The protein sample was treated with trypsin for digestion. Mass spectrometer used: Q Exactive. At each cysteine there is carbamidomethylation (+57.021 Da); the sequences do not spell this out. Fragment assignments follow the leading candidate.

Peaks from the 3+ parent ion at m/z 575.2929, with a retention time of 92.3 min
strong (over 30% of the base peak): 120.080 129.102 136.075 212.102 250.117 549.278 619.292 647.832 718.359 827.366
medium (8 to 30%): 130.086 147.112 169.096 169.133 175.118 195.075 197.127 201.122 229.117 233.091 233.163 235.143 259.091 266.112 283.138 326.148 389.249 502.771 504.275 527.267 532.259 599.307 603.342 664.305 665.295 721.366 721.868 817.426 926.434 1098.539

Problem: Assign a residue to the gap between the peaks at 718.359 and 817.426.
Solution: Gap: 99.067 | Match: valine (V) | Residue mass: 99.068

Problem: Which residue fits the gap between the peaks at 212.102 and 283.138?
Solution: Difference 71.036, in line with alanine (A) (residue mass 71.037).

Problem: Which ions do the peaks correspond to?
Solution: {"y1 +R": 175.12, "y5": 532.26, "y6 +S": 619.29, "y7 +V": 718.36, "y8 +V": 817.43, "y11 +GSH": 1098.54, "y12++ +V": 599.31, "y13++ +P": 647.83, "y14++ +F": 721.37, "b2 +NP": 212.10, "b3 +A": 283.14, "b2-NH3": 195.08, "b3-NH3": 266.11, "int. PA": 169.10, "int. PV-CO": 169.13, "int. PV": 197.13, "imm. F": 120.08, "y14++ iso1": 721.87}

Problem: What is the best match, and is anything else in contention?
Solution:
#1 NPAFPVGSHVVSGGGWR - 0.99
Likely also present: NYVEEYVYDMRDK (3+, m/z 575.26): y1 147.11, y4 549.28, y5 664.31, y6 827.37, y7 926.43